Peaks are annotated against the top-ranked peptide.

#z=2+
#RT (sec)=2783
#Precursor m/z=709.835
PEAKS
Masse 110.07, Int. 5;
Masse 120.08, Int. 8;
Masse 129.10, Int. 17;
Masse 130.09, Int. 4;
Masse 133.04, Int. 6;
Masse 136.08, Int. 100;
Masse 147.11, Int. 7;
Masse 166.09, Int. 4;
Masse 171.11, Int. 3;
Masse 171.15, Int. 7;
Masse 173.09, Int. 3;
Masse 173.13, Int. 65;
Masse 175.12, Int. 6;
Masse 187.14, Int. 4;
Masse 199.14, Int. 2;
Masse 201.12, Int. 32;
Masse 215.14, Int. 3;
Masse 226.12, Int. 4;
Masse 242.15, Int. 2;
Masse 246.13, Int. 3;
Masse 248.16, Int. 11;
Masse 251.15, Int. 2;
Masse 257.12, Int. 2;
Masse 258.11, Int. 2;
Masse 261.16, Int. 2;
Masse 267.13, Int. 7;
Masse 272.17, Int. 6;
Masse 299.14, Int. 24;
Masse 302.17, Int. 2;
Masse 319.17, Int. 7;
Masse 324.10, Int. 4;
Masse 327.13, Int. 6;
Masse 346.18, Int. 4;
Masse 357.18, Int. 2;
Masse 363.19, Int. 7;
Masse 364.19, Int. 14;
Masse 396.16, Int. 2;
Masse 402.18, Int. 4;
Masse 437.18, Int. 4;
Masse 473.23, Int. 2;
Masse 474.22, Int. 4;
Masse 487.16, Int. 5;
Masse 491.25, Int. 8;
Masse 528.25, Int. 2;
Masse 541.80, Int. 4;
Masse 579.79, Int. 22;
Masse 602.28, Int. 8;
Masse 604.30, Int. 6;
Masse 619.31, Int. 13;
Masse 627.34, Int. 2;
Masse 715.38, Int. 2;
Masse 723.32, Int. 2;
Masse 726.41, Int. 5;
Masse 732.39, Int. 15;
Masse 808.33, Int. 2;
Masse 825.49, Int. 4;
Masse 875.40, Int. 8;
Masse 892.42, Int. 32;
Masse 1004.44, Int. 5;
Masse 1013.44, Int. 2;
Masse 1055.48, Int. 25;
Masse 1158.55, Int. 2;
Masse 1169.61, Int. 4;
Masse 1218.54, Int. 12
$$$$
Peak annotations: 147.11 [y1], 248.16 [y2], 363.19 [y3], 491.25 [y4], 619.31 [y5], 732.39 [y6], 892.42 [y7], 1055.48 [y8], 528.25 [y8^2], 1218.54 [y9], 201.12 [b2], 364.19 [b3], 129.10 [y1-18], 130.09 [y1-17], 473.23 [y4-18], 474.22 [y4-17], 602.28 [y5-17], 875.40 [y7-17], 346.18 [b3-18], 173.13 [a2], 242.15 [internal IQ], 257.12 [internal QQ], 299.14 [internal YY-28], 324.10 [internal YC(cam)], 327.13 [internal YY], 402.18 [internal C(cam)IQ], 437.18 [internal YC(cam)I], 487.16 [internal YYC(cam)], 133.04 [immonium C(cam)], 136.08 [immonium Y]
Top hit: SLYYC(cam)IQQDTK, 99%
Modifications: carbamidomethylation on C5; Molecular formula: C62H95N15O21S; Bonds covered: 9 of 10; From protein: Annexin (ANXA2, A0ABI8A2I2); Location: 342-352; Taxon: Felis catus; Neutral mass: 1417.655 Da

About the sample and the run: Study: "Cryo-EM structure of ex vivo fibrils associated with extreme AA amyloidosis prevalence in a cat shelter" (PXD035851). The sample was taken from Felis catus. Sample details: strain: domestic short hair; material: kidney; health: AA amyloidosis with renal failure; setting: animal shelter. Proteins were proteolysed with trypsin. Fragmentation: HCD; instrument: Q Exactive.